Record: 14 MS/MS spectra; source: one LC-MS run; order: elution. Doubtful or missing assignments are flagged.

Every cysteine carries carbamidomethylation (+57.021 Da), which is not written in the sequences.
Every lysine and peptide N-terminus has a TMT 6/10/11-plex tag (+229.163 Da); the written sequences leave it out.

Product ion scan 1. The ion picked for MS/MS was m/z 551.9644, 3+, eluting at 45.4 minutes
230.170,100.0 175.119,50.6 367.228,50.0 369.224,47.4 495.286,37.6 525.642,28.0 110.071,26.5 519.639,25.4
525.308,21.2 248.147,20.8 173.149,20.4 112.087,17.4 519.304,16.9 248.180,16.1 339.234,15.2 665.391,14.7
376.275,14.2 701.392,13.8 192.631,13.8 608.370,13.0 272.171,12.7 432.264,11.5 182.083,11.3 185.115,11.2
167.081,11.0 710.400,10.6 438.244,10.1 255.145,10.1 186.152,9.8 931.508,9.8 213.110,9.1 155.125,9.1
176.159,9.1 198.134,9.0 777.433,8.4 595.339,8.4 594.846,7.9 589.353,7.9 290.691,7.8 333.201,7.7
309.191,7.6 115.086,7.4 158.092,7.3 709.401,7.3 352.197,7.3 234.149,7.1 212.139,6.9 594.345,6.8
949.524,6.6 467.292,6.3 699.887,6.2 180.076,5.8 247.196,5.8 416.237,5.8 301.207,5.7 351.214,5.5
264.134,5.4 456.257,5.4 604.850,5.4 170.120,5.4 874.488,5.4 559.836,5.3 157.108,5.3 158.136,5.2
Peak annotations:
imm. H 110.071
imm. R-NH3 112.087
y_1-H2O 157.108
y_1-NH3 158.092
y_1 175.119
y_3^2 185.115
whole tag 230.170
b_2^2 248.147
y_2-NH3 255.145
y_2 272.171
b_4^2 333.201
a_1 339.234
y_3-H2O 351.214
y_3-NH3 352.197
b_1 367.228
y_3 369.224
b_6-H2O^2 416.237
y_4-H3PO4 438.244
a_2 467.292
b_2 495.286
parent-H3PO4^3 519.304
parent-H3PO4^3 iso1 519.639
b_8^2 559.836
y_5-H3PO4 594.345
y_11-H3PO4^2 595.339
b_3 608.370
b_4 665.391
Rank 1: HQLGPSLRS(ph)PPR (90%) or HQLGPS(ph)LRSPPR (10%)
The site of the modification is ambiguous.

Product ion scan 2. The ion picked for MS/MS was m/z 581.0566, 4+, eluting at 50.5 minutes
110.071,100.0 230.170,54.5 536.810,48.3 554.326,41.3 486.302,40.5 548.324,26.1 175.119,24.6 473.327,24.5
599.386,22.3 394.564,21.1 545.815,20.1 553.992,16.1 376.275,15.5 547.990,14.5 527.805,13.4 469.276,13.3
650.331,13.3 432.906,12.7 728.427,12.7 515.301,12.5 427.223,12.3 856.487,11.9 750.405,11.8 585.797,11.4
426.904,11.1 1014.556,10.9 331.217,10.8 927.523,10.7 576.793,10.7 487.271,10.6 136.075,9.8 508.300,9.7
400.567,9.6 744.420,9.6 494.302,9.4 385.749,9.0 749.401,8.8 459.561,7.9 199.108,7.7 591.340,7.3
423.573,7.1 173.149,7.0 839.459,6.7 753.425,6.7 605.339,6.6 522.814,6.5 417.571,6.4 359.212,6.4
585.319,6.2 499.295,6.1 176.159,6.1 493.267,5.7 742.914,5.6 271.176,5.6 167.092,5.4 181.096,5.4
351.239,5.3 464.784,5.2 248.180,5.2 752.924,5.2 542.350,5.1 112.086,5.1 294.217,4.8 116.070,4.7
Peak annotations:
imm. H 110.071
imm. R-NH3 112.086
y_1 175.119
int PT-H2O 181.096
int PT 199.108
whole tag 230.170
y_2-NH3 271.176
b_1^2 294.217
b_2^2 351.239
b_3-H3PO4^2 385.749
b_5-H3PO4^2 464.784
y_4-NH3 469.276
y_4 486.302
b_6-H3PO4^2 508.300
b_7-H3PO4^2 536.810
parent-NH3^4 576.793
b_7^2 585.797
y_5 599.386
b_8-H3PO4^2 605.339
y_6 728.427
y_7-NH3 839.459
y_7 856.487
y_8 927.523
y_9 1014.556
Rank 1: KNS(ph)TGSGHSAQELPTIR (90%) or KNST(ph)GSGHSAQELPTIR (10%)
The site of the modification is ambiguous.

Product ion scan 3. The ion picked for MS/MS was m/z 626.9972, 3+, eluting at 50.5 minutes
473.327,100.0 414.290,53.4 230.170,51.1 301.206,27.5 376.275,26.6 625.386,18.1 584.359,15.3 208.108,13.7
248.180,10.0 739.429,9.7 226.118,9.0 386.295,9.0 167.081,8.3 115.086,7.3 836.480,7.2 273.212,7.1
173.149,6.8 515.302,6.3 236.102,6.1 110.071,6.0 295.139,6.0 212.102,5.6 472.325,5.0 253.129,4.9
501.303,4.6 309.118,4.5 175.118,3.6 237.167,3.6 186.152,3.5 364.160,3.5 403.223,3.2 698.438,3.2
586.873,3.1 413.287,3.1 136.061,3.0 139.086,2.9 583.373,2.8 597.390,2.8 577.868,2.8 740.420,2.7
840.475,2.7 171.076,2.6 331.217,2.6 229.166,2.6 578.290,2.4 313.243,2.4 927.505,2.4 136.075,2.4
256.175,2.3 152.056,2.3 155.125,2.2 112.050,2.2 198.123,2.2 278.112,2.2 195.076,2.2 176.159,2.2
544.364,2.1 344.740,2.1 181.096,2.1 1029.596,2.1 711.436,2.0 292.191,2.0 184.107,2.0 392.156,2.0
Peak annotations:
int PN-CO 184.107
int PQ-CO 198.123
int PN 212.102
int PQ 226.118
whole tag 230.170
y_2^2 237.167
a_1 273.212
b_1 301.206
y_1 376.275
a_2 386.295
b_2 414.290
y_2 473.327
y_3-H2O 583.373
y_3-NH3 584.359
a_4 597.390
b_4 625.386
y_4 698.438
a_5 711.436
b_5 739.429
b_6 840.475
b_7 927.505
Rank 1: ALPNNTSSS(ph)PQPK (70%) or ALPNNTSS(ph)SPQPK (25%)
The site of the modification is ambiguous.

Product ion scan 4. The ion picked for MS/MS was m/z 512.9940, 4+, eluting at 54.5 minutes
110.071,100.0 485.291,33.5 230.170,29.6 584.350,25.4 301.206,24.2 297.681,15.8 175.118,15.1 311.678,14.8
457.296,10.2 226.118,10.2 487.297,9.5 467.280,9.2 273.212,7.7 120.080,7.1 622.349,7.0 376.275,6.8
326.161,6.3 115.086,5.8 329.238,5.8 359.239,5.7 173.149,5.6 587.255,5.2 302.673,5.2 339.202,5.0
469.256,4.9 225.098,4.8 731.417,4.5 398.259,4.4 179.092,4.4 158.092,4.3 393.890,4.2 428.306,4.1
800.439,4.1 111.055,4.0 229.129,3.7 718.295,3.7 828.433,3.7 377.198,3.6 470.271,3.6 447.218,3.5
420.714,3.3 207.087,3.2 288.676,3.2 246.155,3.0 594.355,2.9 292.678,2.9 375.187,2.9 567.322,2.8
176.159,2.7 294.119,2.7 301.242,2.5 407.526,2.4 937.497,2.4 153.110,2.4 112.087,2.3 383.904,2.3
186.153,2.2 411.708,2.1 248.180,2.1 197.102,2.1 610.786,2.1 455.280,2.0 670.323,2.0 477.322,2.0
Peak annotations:
imm. H 110.071
imm. R-NH3 112.087
imm. F 120.080
y_1-NH3 158.092
y_1 175.118
int SH-CO 197.102
int SH-H2O 207.087
int SH 225.098
int PQ 226.118
y_2-NH3 229.129
whole tag 230.170
y_2 246.155
a_1 273.212
y_5^2 292.678
b_1 301.206
b_4-H2O^2 302.673
b_4^2 311.678
int PQL 339.202
y_3 359.239
b_5^2 377.198
b_2 398.259
b_6-H2O^2 411.708
b_6^2 420.714
a_3 457.296
b_3-H2O 467.280
y_8-H3PO4^2 469.256
y_4-NH3 470.271
b_3 485.291
y_4 487.297
y_5-NH3 567.322
y_5 584.350
a_4 594.355
b_10-H3PO4^2 610.786
b_4 622.349
y_6 731.417
y_7-H3PO4 800.439
y_8-H3PO4 937.497
Rank 1: APSHMSSSHS(ph)FPQLAR (95%)

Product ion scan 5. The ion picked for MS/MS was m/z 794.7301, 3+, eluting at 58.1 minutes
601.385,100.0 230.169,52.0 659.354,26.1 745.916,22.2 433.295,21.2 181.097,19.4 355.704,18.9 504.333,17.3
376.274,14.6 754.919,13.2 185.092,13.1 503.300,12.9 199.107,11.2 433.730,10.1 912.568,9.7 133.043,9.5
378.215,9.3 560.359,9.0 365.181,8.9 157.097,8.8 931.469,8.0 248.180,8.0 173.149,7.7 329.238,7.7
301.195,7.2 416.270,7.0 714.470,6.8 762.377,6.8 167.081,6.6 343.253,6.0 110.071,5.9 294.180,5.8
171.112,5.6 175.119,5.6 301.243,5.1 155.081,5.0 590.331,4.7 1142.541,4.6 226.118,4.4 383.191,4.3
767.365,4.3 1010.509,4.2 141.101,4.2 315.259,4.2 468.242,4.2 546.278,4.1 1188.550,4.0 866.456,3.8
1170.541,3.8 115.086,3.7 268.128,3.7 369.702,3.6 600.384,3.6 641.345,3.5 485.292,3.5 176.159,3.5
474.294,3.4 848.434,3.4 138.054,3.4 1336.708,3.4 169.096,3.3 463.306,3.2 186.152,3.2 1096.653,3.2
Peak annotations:
imm. C(cam) 133.043
int PA-CO 141.101
int PS-CO 157.097
int PS-H2O 167.081
int PA 169.096
int PT-CO 171.112
int PT-H2O 181.097
int PS 185.092
int PT 199.107
int PQ 226.118
whole tag 230.169
y_4^2 301.195
a_1 301.243
b_1 329.238
y_1 376.274
int PSPT 383.191
b_2 416.270
y_2 433.295
b_3-H2O 485.292
b_3 503.300
y_3 504.333
b_4 590.331
y_4 601.385
b_5-H3PO4 659.354
y_5 714.470
y_7 912.568
y_9 1096.653
b_10-H3PO4 1188.550
Rank 1: VSSSS(ph)PQSGCPSPTIPAGK (90%) or VSSSSPQS(ph)GCPSPTIPAGK (10%)
The site of the modification is ambiguous.

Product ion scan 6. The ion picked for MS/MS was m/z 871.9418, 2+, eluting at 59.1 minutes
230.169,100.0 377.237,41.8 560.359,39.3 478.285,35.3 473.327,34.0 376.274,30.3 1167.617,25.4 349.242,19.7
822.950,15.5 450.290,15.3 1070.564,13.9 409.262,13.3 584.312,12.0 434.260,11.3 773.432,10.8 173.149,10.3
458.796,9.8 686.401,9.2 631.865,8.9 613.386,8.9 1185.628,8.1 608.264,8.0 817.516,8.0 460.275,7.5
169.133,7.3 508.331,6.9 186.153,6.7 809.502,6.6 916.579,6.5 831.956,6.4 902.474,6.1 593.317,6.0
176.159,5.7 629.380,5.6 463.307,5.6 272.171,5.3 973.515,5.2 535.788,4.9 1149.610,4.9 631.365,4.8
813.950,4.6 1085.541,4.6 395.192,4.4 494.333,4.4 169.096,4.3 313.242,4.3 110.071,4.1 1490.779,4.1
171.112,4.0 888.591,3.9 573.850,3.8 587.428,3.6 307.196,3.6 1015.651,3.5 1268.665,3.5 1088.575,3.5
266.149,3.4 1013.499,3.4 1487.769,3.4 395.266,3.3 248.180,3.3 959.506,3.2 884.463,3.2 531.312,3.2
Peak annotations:
int PA 169.096
whole tag 230.169
int PPA 266.149
a_1 349.242
y_1 376.274
b_1 377.237
int PPAE 395.192
a_2 450.290
b_2-H2O 460.275
y_2 463.307
b_2 478.285
y_9-H3PO4^2 535.788
y_3 560.359
y_10-H3PO4^2 584.312
y_4-H3PO4 629.380
y_5-H3PO4 686.401
y_6-H3PO4 773.432
parent-H3PO4^2 822.950
y_7-H3PO4 902.474
b_7 959.506
y_8-H3PO4 973.515
y_9-H3PO4 1070.564
b_9-H3PO4 1085.541
y_10-H3PO4 1167.617
y_11-H3PO4 1268.665
Rank 1: FTPPAESGS(ph)PSK (99%)

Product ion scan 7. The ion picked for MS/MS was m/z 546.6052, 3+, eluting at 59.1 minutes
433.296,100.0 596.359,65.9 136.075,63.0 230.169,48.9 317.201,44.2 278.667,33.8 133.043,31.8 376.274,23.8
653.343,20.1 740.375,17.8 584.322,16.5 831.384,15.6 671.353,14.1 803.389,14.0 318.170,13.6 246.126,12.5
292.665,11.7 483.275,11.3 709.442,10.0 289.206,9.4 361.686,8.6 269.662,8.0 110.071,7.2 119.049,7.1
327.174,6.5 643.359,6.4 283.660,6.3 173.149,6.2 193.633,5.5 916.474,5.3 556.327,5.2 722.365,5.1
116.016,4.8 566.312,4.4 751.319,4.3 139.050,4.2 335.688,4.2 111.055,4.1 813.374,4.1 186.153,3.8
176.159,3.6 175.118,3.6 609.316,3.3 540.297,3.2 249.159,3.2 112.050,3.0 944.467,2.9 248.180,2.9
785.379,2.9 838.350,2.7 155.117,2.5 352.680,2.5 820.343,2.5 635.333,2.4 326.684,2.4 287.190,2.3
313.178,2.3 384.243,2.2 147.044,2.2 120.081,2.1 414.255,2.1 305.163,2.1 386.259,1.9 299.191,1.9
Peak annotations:
imm. C(cam) 133.043
imm. Y 136.075
whole tag 230.169
a_1 289.206
b_1 317.201
y_1 376.274
a_2 386.259
b_2 414.255
y_2 433.296
b_3-H3PO4 483.275
b_4-H3PO4 584.322
y_3 596.359
b_5-H3PO4 671.353
y_4 709.442
b_5-H2O 751.319
b_6-H3PO4 831.384
b_7-H3PO4 944.467
Rank 1: SPS(ph)TSCLYGK (85%) or SPST(ph)SCLYGK (10%)
The site of the modification is ambiguous.

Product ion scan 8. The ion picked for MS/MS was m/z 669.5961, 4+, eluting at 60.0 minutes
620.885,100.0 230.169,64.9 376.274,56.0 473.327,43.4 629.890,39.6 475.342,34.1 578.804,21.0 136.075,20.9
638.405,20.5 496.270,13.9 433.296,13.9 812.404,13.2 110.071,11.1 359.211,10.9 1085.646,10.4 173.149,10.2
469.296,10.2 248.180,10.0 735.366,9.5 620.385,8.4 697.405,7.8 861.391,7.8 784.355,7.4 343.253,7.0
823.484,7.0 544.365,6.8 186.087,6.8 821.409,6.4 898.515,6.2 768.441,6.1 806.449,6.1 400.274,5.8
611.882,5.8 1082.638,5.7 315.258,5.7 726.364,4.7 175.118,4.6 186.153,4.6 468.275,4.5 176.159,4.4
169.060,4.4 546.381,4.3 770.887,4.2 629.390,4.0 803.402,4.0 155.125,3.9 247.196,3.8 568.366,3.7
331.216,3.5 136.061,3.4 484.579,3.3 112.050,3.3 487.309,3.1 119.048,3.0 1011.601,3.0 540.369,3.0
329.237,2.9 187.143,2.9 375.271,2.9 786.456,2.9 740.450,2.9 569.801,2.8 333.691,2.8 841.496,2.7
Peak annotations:
imm. H 110.071
imm. Y 136.075
whole tag 230.169
a_1 331.216
b_1 359.211
y_1 376.274
a_2 468.275
y_2 475.342
b_2 496.270
b_9-H3PO4^2 578.804
y_3 638.405
b_12-H3PO4^2 735.366
b_13-H3PO4^2 770.887
b_12^2 784.355
b_5 806.449
b_14-H3PO4^2 821.409
y_5 823.484
b_14-H2O^2 861.391
Rank 1: EHPGRPPSS(ph)PTDATIGQYVK (80%) or EHPGRPPS(ph)SPTDATIGQYVK (15%)
The site of the modification is ambiguous.

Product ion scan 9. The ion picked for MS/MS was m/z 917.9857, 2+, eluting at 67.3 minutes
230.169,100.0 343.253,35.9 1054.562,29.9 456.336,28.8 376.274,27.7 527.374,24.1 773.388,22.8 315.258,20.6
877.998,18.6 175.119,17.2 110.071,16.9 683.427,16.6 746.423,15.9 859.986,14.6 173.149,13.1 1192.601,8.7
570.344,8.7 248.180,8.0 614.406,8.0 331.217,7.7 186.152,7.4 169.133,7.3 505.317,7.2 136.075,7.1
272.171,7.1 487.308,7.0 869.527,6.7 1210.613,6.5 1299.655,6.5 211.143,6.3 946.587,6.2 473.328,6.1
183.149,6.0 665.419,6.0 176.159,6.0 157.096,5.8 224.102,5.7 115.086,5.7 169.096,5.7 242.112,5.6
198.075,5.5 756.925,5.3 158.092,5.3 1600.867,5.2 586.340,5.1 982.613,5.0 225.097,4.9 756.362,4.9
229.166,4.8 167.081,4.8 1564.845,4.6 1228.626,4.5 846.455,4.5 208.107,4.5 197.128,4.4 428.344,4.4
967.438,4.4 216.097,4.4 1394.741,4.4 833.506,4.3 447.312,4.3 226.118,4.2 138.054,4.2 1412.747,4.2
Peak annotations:
y_1-NH3 158.092
y_1 175.119
int SGA 216.097
whole tag 230.169
a_1 315.258
b_1 343.253
a_2 428.344
b_2 456.336
b_3 527.374
b_4 614.406
b_5-H3PO4 683.427
y_8-NH3 756.362
y_8 773.388
y_11 1054.562
y_13-H3PO4 1210.613
y_15-H3PO4 1394.741
Rank 1: LLASS(ph)PALPSSGAQAR (90%)

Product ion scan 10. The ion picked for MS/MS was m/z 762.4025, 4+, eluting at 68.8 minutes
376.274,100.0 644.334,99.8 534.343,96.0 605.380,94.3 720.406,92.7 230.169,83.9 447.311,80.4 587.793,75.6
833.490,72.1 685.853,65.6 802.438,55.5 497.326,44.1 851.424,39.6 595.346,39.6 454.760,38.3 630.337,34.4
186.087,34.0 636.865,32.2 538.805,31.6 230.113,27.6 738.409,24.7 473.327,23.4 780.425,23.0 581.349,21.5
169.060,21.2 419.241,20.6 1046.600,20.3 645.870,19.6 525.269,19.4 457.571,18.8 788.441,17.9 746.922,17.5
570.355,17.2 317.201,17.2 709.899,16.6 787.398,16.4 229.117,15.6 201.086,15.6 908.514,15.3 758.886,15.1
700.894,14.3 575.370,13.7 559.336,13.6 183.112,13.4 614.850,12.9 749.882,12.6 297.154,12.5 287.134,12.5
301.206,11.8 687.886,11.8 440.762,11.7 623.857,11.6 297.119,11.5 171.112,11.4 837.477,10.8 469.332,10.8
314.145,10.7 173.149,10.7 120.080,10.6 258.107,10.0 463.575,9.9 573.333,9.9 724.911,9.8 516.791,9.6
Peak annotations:
int VA 171.112
int QG 186.087
int AE 201.086
int LD 229.117
int TQ 230.113
whole tag 230.169
int AEG 258.107
int TQG 287.134
int QGQ 314.145
b_1 317.201
y_1 376.274
b_6-H3PO4^2 419.241
y_2 447.311
b_7-H3PO4^2 454.760
y_3 534.343
b_9-H3PO4^2 538.805
b_3 570.355
b_9^2 587.793
b_10-H3PO4^2 595.346
y_4 605.380
b_10^2 644.334
b_11-H3PO4^2 645.870
b_11-H2O^2 685.853
b_12-H3PO4^2 709.899
y_5 720.406
b_13-H3PO4^2 738.409
b_12-H2O^2 749.882
b_12^2 758.886
b_13^2 787.398
b_14-H3PO4^2 802.438
y_6 833.490
b_6-H3PO4 837.477
b_14^2 851.424
b_7-H3PO4 908.514
y_9 1046.600
Rank 1: SPRPTS(ph)APAITQGQVAEGGVLDASAK (65%) or SPRPT(ph)SAPAITQGQVAEGGVLDASAK (35%)
The site of the modification is ambiguous.

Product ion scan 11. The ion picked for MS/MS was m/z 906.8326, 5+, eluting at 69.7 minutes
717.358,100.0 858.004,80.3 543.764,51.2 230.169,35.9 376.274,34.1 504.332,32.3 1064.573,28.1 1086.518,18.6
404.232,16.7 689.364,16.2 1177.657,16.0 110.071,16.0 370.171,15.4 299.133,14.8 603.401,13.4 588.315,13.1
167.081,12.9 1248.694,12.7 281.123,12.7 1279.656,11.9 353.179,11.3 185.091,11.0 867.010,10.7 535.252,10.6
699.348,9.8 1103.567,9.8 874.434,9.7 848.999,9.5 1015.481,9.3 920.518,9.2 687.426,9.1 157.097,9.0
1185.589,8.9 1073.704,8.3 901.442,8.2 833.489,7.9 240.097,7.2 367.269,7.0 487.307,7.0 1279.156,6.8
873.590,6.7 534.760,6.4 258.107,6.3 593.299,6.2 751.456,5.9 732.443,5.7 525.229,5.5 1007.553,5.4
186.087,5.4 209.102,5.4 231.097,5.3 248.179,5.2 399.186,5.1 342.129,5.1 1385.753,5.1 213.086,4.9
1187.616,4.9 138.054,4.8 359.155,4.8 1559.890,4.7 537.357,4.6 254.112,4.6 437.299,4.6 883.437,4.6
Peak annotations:
imm. H 110.071
int SP-CO 157.097
int SP-H2O 167.081
int SP 185.091
int NA 186.087
int HA 209.102
int TE-H2O 213.086
whole tag 230.169
int TE 231.097
int EQ-H2O 240.097
int EQ 258.107
int PSN-H2O 281.123
int PSN 299.133
int TEQ 359.155
int PSNA 370.171
y_1 376.274
b_2 404.232
y_2-NH3 487.307
y_2 504.332
b_4 588.315
y_3 603.401
a_5 689.364
b_5-H2O 699.348
b_5 717.358
y_4 732.443
y_5 833.489
b_7-H2O 883.437
b_7 901.442
y_6 920.518
y_7 1007.553
b_8 1015.481
y_8 1064.573
b_9 1086.518
y_9 1177.657
b_10 1185.589
y_10 1248.694
y_23-H3PO4^2 1279.156
y_23-H3PO4^2 iso1 1279.656
y_11 1385.753
Rank 1: SSPSEPSNAVASSSTEQPSVS(ph)PSSSVFSQHAIGSSTEVQK (35%) or SSPSEPSNAVASSSTEQPSVSPSSS(ph)VFSQHAIGSSTEVQK (10%) or SSPSEPSNAVASSSTEQPSVSPS(ph)SSVFSQHAIGSSTEVQK (10%) or SSPSEPSNAVASSSTEQPS(ph)VSPSSSVFSQHAIGSSTEVQK (10%)
The site of the modification is ambiguous.

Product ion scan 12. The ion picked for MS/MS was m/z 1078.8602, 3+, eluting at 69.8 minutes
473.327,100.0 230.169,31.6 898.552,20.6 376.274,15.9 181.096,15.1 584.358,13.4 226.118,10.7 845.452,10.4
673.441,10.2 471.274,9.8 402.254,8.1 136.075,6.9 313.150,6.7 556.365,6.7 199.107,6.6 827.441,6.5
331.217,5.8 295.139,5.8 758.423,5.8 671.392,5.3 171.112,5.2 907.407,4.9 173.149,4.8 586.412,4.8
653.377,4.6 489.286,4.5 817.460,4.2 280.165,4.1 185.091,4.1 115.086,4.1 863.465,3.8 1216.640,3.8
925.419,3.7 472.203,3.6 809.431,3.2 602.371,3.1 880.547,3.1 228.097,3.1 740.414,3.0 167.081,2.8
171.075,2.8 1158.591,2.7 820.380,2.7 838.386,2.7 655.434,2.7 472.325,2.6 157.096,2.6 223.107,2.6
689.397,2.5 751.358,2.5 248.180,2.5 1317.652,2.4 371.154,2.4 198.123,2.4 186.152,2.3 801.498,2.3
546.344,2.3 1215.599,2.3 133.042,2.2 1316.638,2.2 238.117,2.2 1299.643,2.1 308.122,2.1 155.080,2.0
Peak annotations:
imm. C(cam) 133.042
imm. Y 136.075
int VG 157.096
int SP-H2O 167.081
int TP-CO 171.112
int TP-H2O 181.096
int SP 185.091
int PQ-CO 198.123
int TP 199.107
int PQ 226.118
whole tag 230.169
int PQS-H2O 295.139
int GSY 308.122
int PQS 313.150
b_1 331.217
int PSEG 371.154
y_1 376.274
b_2 402.254
b_3-H2O 471.274
int PSEGT 472.203
y_2 473.327
b_3 489.286
b_4-H2O 584.358
y_3 586.412
b_4 602.371
y_4-H2O 655.434
b_5-H2O 671.392
y_4 673.441
b_5 689.397
b_6-H3PO4 758.423
y_5 801.498
b_6-H2O 838.386
b_7-H3PO4 845.452
y_6-H2O 880.547
y_6 898.552
b_7-H2O 925.419
b_10-H3PO4 1158.591
b_11-H3PO4 1215.599
y_9 1216.640
b_12-H3PO4 1316.638
b_12-H3PO4 iso1 1317.652
Rank 1: TASISS(ph)SPSEGTPTVGSYGCTPQSLPK (50%) or TASIS(ph)SSPSEGTPTVGSYGCTPQSLPK (20%) or TASISSS(ph)PSEGTPTVGSYGCTPQSLPK (15%)
The site of the modification is ambiguous.

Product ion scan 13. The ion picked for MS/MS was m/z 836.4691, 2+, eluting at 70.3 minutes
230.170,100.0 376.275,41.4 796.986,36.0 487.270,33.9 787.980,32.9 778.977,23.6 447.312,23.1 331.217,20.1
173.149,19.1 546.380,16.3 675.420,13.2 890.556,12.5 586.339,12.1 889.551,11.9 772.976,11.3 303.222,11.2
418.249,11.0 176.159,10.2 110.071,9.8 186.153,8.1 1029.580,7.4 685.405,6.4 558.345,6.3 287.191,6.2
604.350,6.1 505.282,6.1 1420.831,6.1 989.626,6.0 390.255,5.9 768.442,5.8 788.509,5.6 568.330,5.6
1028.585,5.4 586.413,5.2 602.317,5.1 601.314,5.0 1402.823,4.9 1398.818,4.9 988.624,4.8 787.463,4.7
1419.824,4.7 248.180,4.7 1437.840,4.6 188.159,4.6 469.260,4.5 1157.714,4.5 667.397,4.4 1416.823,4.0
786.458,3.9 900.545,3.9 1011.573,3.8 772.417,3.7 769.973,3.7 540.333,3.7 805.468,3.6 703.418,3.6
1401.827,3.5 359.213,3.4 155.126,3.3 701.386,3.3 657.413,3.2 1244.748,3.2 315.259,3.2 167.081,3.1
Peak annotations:
whole tag 230.170
a_1 303.222
b_1 331.217
y_1 376.275
a_2 390.255
b_2 418.249
y_2 447.312
b_3-H3PO4 487.270
y_3 546.380
b_4-H3PO4 586.339
y_4-H2O 657.413
y_4 675.420
b_5-H3PO4 685.405
b_6-H3PO4 786.458
y_5 788.509
y_6 889.551
y_6 iso1 890.556
y_7 988.624
b_8-H3PO4 1028.585
Rank 1: TSS(ph)VVTLEVAK (80%) or TSSVVT(ph)LEVAK (20%)
The site of the modification is ambiguous.

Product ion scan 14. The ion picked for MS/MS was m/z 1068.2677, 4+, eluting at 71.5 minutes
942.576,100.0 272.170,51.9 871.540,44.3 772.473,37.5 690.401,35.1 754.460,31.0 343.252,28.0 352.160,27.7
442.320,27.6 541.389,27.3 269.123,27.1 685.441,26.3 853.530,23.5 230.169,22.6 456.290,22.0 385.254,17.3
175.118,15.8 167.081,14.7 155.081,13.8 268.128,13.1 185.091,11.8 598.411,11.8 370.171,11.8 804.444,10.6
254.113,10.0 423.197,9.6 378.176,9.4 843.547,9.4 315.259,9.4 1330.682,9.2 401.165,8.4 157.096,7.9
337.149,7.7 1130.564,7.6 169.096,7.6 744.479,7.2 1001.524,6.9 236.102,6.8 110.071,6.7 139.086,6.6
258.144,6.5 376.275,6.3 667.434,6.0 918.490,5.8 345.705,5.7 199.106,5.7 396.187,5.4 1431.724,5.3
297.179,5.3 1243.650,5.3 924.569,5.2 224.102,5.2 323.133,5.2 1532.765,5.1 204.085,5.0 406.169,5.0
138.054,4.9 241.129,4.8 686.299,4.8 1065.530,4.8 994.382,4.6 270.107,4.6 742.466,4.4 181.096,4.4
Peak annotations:
imm. H 110.071
int PG 155.081
int VG 157.096
int PS-H2O 167.081
int AP 169.096
y_1 175.118
int PT-H2O 181.096
int PS 185.091
int PT 199.106
whole tag 230.169
int SVA 258.144
int PGN 269.123
y_2 272.170
y_5^2 297.179
a_1 315.259
b_1 343.252
y_6^2 345.705
int PGNT 370.171
y_3 385.254
int PTSD 401.165
b_2 442.320
y_4 456.290
b_3 541.389
b_4 598.411
b_5-H2O 667.434
b_5 685.441
y_6 690.401
a_6 744.479
b_6-H2O 754.460
b_6 772.473
y_7 804.444
a_7 843.547
b_7-H2O 853.530
b_7 871.540
y_8 918.490
b_8-H2O 924.569
b_8 942.576
y_9-CH4SO 1001.524
y_9 1065.530
y_10-CH4SO 1130.564
y_11-CH4SO 1243.650
y_12-CH4SO 1330.682
y_13-CH4SO 1431.724
y_14-CH4SO 1532.765
Rank 1: IVVGSSVAPGNTAPS(ph)PSSPTSPTSDATTSLEM(ox)NNPHAIPR (20%) or IVVGSSVAPGNTAPSPSS(ph)PTSPTSDATTSLEM(ox)NNPHAIPR (15%) or IVVGSSVAPGNTAPSPSSPTS(ph)PTSDATTSLEM(ox)NNPHAIPR (15%) or IVVGSSVAPGNTAPSPSSPTSPTSDATTS(ph)LEM(ox)NNPHAIPR (5%)
The site of the modification is ambiguous.

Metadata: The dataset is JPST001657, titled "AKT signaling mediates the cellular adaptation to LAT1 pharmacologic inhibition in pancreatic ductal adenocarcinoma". organism=Homo sapiens. Digested with trypsin. The instrument was Q Exactive.